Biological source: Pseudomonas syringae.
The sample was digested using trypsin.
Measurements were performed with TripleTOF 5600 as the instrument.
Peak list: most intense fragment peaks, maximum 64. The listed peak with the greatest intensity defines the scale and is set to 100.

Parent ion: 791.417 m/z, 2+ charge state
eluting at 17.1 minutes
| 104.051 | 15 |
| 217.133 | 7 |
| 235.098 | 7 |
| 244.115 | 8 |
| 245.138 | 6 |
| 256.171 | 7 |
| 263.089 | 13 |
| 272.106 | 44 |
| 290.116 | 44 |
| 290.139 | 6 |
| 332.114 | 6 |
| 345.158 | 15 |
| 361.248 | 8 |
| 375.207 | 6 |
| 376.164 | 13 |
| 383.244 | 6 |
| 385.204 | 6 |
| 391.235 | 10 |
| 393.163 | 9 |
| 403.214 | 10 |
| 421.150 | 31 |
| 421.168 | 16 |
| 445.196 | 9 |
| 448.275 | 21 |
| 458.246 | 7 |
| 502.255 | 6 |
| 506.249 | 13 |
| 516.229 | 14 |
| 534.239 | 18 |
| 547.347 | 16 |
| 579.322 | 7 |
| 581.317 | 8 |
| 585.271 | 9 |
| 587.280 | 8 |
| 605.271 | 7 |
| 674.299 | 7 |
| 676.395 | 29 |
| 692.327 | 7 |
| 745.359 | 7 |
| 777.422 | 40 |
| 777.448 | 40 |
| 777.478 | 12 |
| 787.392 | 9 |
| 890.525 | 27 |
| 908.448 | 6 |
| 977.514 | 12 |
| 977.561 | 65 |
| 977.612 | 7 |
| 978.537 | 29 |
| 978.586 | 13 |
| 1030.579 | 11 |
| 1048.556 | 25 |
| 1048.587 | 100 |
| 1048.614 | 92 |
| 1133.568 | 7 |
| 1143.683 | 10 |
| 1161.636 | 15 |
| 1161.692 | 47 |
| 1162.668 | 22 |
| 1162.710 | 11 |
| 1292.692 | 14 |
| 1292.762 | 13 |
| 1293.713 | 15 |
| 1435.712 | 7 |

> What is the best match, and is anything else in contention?
ASMMIASLTEVSTLK - 99%

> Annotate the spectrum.
361.25	y3
448.28	y4
547.35	y5
676.40	y6
777.42	y7
890.53	y8
977.56	y9
1048.59	y10
1161.69	y11
1292.69	y12
290.12	b3
421.15	b4
534.24	b5
605.27	b6
1435.71	b14
1030.58	y10-H2O
1143.68	y11-H2O
272.11	b3-H2O
516.23	b5-H2O
674.30	b7-H2O
787.39	b8-H2O
393.16	a4
506.25	a5
263.09	internal MM
104.05	imm(M)

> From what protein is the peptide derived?
DUF3108 domain-containing protein (YA0595_06755, A0AAW4DSW0), residues 60 to 74; the same sequence is also encoded elsewhere (other genes: 7).